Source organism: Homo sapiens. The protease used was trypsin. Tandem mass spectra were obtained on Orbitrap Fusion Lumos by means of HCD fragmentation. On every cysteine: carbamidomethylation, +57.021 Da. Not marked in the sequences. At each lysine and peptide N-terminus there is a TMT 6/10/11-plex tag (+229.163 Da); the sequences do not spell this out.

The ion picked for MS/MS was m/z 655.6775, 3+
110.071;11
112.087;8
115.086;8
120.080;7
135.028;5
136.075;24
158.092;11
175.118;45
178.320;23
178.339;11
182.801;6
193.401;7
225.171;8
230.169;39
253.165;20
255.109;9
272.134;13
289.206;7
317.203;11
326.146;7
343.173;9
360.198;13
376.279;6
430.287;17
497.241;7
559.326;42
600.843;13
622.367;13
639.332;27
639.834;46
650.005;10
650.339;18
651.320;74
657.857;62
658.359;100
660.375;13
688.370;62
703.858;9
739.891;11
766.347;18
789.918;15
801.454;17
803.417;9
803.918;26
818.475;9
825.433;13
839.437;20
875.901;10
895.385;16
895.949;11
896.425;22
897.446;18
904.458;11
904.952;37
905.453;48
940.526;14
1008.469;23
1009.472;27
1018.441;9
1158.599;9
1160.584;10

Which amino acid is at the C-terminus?
R, arginine.

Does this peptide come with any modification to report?
No, none to report.

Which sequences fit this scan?
- SLEELRLEDYQANR (confident, 99%)

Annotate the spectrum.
[(651.320, "y5"), (657.857, "b9 2+"), (688.370, "b4"), (175.118, "y1"), (559.326, "b3"), (230.169, "tag ion"), (639.332, "y10 2+"), (1009.472, "y8 iso1"), (136.075, "imm(Y)"), (1008.469, "y8"), (766.347, "y6"), (650.339, "p-NH3 3+ iso1"), (430.287, "b2"), (801.454, "b5"), (895.385, "y7"), (940.526, "b6-NH3"), (272.134, "y2-NH3"), (660.375, "a4"), (360.198, "y3"), (895.949, "b13 2+"), (317.203, "b1"), (158.092, "y1-NH3"), (650.005, "p-NH3 3+"), (803.417, "b11 2+"), (703.858, "y11 2+"), (343.173, "y3-NH3"), (112.087, "imm(R-NH3)"), (289.206, "a1")]

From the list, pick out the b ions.
b1, b2, b3, b4, b5, b9, b11 and b13.

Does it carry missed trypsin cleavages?
Yes, 1; the enzyme did not cut after R6.